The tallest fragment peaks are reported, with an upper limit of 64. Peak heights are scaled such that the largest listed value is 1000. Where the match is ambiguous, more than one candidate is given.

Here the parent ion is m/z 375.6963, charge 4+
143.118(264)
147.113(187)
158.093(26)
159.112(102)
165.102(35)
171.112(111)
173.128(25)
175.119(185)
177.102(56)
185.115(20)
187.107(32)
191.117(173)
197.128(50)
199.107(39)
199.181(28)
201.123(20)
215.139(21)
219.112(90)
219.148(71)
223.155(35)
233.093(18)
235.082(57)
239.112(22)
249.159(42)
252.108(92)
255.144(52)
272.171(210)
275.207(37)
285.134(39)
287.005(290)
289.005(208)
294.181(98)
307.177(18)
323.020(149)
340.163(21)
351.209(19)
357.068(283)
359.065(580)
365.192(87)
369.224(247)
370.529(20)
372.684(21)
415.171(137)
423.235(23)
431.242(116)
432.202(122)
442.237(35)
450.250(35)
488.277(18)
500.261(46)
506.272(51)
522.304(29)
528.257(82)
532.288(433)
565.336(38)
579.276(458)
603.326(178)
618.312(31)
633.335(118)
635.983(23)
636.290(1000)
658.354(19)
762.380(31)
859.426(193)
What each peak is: y_1 +K = 147.113 | y_2 +F = 294.181 | y_3 +H = 431.242 | y_4 +T = 532.288 | y_5 +T = 633.335 | y_6 +E = 762.380 | y_7 +P = 859.426 | y_9^3+ +HL = 370.529 | b_4 = 528.257 | y_6-18^2+ = 372.684 | a_2 = 249.159 | a_4 = 500.261
Peptide candidates: {"LYNHLPETTHFK": 0.99}
Molecular formula: C70H102N18O19 | Theoretical neutral mass: 1498.7569 Da | Mass error: -0.5 ppm | Share of listed intensity explained: 19% | Bond coverage: 9 of 11 | Organism: Caenorhabditis elegans | Observed mass: 1498.756 Da | Residues the ladder does not order: L1-N3

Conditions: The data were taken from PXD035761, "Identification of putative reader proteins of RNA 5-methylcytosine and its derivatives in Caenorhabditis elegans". Sampled organism(s): Caenorhabditis elegans. Digest: trypsin. Instrument = Q Exactive. The software merged each recognised isotope cluster into one peak at charge 1.